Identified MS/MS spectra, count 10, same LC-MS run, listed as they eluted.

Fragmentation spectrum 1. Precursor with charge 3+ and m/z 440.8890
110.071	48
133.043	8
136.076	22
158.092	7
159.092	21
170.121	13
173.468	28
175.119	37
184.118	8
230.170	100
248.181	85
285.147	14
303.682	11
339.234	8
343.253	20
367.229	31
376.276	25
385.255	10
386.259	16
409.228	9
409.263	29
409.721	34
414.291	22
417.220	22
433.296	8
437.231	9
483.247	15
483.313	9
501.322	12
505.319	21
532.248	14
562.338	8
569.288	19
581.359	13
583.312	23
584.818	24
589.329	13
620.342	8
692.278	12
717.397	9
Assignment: [+229.1629]-LASQC[+57.0215]DGNAR
Confidence: 0.99
Calculated mass: 1319.6455 Da | Intensity explained: 31% | Organism: Chaetomium thermophilum
Peak labels: 133.043 = imm C(cam), 158.092 = y1-NH3, 175.119 = y1, 230.170 = whole tag, 343.253 = b1, 414.291 = b2, 417.220 = y4, 483.313 = b3-H2O, 501.322 = b3, 532.248 = y5, 692.278 = y6

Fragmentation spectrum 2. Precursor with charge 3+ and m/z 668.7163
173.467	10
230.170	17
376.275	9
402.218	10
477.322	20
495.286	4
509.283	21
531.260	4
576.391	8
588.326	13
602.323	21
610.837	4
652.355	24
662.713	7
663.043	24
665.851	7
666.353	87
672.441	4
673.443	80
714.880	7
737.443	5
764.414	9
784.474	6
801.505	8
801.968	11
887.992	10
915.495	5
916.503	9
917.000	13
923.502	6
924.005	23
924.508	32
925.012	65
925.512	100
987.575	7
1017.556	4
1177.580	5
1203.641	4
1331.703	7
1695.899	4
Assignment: [+229.1629]-GDEK[+229.1629]EWQPVTK[+229.1629]
Confidence: 0.99
Calculated mass: 2003.1296 Da | Intensity explained: 53% | Organism: Chaetomium thermophilum
Peak labels: 230.170 = whole tag, 376.275 = y1, 402.218 = b2, 477.322 = y2, 509.283 = b5++, 531.260 = b3, 576.391 = y3, 602.323 = b6++, 662.713 = p-H2O+++, 663.043 = p-NH3+++, 666.353 = b7++, 673.443 = y4, 714.880 = b8++, 737.443 = y8++, 764.414 = b9++, 784.474 = y5-NH3, 801.505 = y5, 801.968 = y9++, 987.575 = y6, 1017.556 = b5, 1203.641 = b6, 1331.703 = b7

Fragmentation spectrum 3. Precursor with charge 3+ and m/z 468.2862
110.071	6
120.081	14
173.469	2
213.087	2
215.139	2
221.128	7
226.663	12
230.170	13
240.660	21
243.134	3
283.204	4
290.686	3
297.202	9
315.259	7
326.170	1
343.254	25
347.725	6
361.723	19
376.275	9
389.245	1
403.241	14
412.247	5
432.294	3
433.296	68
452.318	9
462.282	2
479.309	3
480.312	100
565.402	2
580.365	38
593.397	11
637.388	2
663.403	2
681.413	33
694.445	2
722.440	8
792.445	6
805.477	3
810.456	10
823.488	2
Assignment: [+229.1629]-IHLETFGK[+229.1629]
Confidence: 0.99
Calculated mass: 1401.8386 Da | Intensity explained: 91% | Organism: Chaetomium thermophilum
Peak labels: 110.071 = imm H, 120.081 = imm F, 215.139 = int LE-CO, 230.170 = whole tag, 240.660 = b2++, 243.134 = int LE, 290.686 = y3++, 297.202 = b3++, 315.259 = a1, 343.254 = b1, 361.723 = b4++, 376.275 = y1, 403.241 = b5-H2O++, 412.247 = b5++, 433.296 = y2, 452.318 = a2, 480.312 = b2, 565.402 = a3, 580.365 = y3, 593.397 = b3, 663.403 = y4-H2O, 681.413 = y4, 694.445 = a4, 722.440 = b4, 792.445 = y5-H2O, 805.477 = b5-H2O, 810.456 = y5, 823.488 = b5

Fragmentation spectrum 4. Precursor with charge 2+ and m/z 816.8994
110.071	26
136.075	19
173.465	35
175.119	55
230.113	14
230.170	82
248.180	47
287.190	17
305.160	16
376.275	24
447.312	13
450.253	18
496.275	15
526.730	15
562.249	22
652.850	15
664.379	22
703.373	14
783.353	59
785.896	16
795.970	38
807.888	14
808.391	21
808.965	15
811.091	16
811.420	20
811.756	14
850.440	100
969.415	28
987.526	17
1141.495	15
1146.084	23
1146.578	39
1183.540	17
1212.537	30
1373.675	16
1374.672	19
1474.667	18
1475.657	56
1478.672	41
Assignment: [+229.1629]-GYSMDGETAAVFR
Confidence: 0.99
Calculated mass: 1631.7816 Da | Intensity explained: 47% | Organism: Chaetomium thermophilum
Peak labels: 136.075 = imm Y, 175.119 = y1, 230.170 = whole tag, 287.190 = b1, 305.160 = y2-NH3, 450.253 = b2, 664.379 = y6, 783.353 = b5, 807.888 = p-H2O++, 808.391 = p-NH3++, 850.440 = y8, 969.415 = b7, 1141.495 = b9, 1183.540 = y11, 1212.537 = b10

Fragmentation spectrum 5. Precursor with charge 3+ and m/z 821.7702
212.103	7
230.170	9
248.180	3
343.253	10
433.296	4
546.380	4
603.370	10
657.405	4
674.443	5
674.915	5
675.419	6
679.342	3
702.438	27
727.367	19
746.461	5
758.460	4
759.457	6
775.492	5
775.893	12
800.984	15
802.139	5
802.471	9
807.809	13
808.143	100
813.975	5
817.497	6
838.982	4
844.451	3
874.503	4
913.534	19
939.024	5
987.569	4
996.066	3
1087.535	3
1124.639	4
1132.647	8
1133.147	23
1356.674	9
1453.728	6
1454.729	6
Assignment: [+229.1629]-LPYVPNPPPTANEDEAAIVAR
Confidence: 0.90
Calculated mass: 2462.3008 Da | Intensity explained: 35% | Organism: Chaetomium thermophilum
Peak labels: 230.170 = whole tag, 343.253 = b1, 603.370 = b3, 674.443 = a4, 702.438 = b4, 727.367 = y14++, 775.893 = y15++, 844.451 = y8, 913.534 = b6, 1087.535 = y10, 1356.674 = y13, 1453.728 = y14, 1454.729 = y14 13C

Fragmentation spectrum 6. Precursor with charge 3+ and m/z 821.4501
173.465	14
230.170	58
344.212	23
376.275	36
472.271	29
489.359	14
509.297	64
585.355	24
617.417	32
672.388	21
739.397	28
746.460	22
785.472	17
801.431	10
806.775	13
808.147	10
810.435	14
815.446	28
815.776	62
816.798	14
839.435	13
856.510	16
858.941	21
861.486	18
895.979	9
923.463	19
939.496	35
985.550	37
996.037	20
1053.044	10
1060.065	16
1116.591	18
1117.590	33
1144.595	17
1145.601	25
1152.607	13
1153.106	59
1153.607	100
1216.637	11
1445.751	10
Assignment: [+229.1629]-NQISLAEMITDRDEGALK[+229.1629]
Confidence: 0.99
Calculated mass: 2461.3252 Da | Intensity explained: 69% | Organism: Chaetomium thermophilum
Peak labels: 230.170 = whole tag, 344.212 = b1, 376.275 = y1, 472.271 = b2, 489.359 = y2, 509.297 = y7++, 585.355 = b3, 617.417 = y4, 672.388 = b4, 739.397 = y11++, 746.460 = y5, 785.472 = b5, 801.431 = b12++, 815.446 = p-H2O+++, 815.776 = p-NH3+++, 839.435 = y13++, 856.510 = b6, 858.941 = b13++, 861.486 = y6, 895.979 = y14++, 923.463 = b14++, 939.496 = y15++, 985.550 = b7, 996.037 = y16++, 1060.065 = y17++, 1116.591 = b8, 1216.637 = y9-NH3, 1445.751 = b11

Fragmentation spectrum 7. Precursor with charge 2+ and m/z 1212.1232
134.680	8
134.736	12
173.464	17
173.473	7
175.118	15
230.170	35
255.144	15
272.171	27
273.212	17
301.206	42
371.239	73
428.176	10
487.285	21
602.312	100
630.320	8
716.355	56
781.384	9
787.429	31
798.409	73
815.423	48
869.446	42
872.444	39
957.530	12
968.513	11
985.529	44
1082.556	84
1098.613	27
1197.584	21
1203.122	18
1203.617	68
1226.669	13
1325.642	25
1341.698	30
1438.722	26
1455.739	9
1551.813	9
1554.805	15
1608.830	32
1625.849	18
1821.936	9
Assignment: [+229.1629]-AWDNVGLLQDNVAPASGDVPR
Confidence: 0.99
Calculated mass: 2422.2444 Da | Intensity explained: 96% | Organism: Chaetomium thermophilum
Peak labels: 175.118 = y1, 230.170 = whole tag, 255.144 = y2-NH3, 272.171 = y2, 273.212 = a1, 301.206 = b1, 371.239 = y3, 428.176 = int PASGD, 487.285 = b2, 602.312 = b3, 630.320 = y6, 716.355 = b4, 781.384 = y8-NH3, 787.429 = a5, 798.409 = y8, 815.423 = b5, 869.446 = y9, 872.444 = b6, 957.530 = a7, 968.513 = y10, 985.529 = b7, 1082.556 = y11, 1098.613 = b8, 1197.584 = y12, 1203.122 = p-H2O++, 1203.617 = p-NH3++, 1226.669 = b9, 1325.642 = y13, 1341.698 = b10, 1438.722 = y14, 1455.739 = b11, 1551.813 = y15, 1554.805 = b12, 1608.830 = y16, 1625.849 = b13, 1821.936 = y18

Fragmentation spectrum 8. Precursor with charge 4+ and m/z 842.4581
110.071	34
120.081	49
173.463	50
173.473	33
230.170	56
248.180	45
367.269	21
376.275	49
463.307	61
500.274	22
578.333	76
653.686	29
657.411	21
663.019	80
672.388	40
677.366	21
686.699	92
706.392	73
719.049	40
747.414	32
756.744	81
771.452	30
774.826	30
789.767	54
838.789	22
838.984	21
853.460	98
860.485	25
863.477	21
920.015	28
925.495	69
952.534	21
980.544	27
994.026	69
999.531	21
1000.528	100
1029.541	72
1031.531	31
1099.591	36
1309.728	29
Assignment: [+229.1629]-TVVQLC[+57.0215]FGGDK[+229.1629]GEHAPLVFFQDSK[+229.1629]
Confidence: 0.99
Calculated mass: 3365.8051 Da | Intensity explained: 70% | Organism: Chaetomium thermophilum
Peak labels: 110.071 = imm H, 120.081 = imm F, 230.170 = whole tag, 376.275 = y1, 463.307 = y2, 578.333 = y3, 657.411 = b4, 663.019 = b14+++, 686.699 = b15+++, 706.392 = y4, 719.049 = b16+++, 756.744 = b17+++, 789.767 = b18+++, 838.789 = b19+++, 853.460 = y5, 925.495 = b13++, 994.026 = b14++, 1000.528 = y6, 1029.541 = b15++, 1099.591 = y7, 1309.728 = y9

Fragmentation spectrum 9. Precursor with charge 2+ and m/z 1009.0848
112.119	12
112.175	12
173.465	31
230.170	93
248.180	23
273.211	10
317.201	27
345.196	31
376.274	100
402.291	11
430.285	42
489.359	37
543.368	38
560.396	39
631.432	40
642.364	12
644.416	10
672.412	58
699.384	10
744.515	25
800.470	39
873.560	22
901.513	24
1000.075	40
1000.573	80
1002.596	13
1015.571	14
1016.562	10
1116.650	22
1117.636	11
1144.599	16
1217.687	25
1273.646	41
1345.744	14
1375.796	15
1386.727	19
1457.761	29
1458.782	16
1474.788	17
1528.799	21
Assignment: [+229.1629]-SLLEQTNEEIAAIK[+229.1629]
Confidence: 0.99
Calculated mass: 2016.1509 Da | Intensity explained: 82% | Organism: Chaetomium thermophilum
Peak labels: 230.170 = whole tag, 317.201 = b1, 376.274 = y1, 402.291 = a2, 430.285 = b2, 489.359 = y2, 543.368 = b3, 560.396 = y3, 631.432 = y4, 644.416 = a4, 672.412 = b4, 744.515 = y5, 800.470 = b5, 873.560 = y6, 901.513 = b6, 1000.075 = p-H2O++, 1000.573 = p-NH3++, 1002.596 = y7, 1116.650 = y8, 1144.599 = b8, 1217.687 = y9, 1273.646 = b9, 1345.744 = y10, 1386.727 = b10, 1457.761 = b11, 1474.788 = y11, 1528.799 = b12

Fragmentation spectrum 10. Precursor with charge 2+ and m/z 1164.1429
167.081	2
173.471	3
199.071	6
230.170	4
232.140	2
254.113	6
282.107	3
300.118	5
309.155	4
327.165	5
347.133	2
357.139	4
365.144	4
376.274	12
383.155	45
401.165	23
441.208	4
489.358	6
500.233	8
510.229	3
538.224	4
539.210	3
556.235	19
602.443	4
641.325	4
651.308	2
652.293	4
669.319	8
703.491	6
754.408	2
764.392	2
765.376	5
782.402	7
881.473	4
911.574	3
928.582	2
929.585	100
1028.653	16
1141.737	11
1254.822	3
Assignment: [+42.0106]-SSTTVPTQNDILVPETLLK[+229.1629]
Confidence: 0.90
Calculated mass: 2326.2834 Da | Intensity explained: 68% | Organism: Chaetomium thermophilum
Peak labels: 199.071 = b2-H2O, 230.170 = whole tag, 300.118 = b3-H2O, 309.155 = int PTQ-H2O, 327.165 = int PTQ, 376.274 = y1, 401.165 = b4-H2O, 441.208 = int PTQN, 489.358 = y2, 500.233 = b5-H2O, 556.235 = int PTQND, 602.443 = y3, 669.319 = int PTQNDI, 703.491 = y4, 911.574 = y6-H2O, 929.585 = y6, 1028.653 = y7, 1141.737 = y8, 1254.822 = y9

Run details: Sample organism: Thermochaetoides thermophila. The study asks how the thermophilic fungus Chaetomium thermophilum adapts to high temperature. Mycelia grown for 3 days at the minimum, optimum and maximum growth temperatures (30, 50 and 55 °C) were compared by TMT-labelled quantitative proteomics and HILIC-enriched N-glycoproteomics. Experimental condition: strain: CGMCC 3.17990; material: mycelium; medium: CCM medium; time: 3 days growth; temperature: 30, 50 and 55 °C mixed in one TMT set; fraction: 15. The peptides come from proteins digested with trypsin. Peptides were fragmented with HCD and the spectra were recorded on Q Exactive Plus.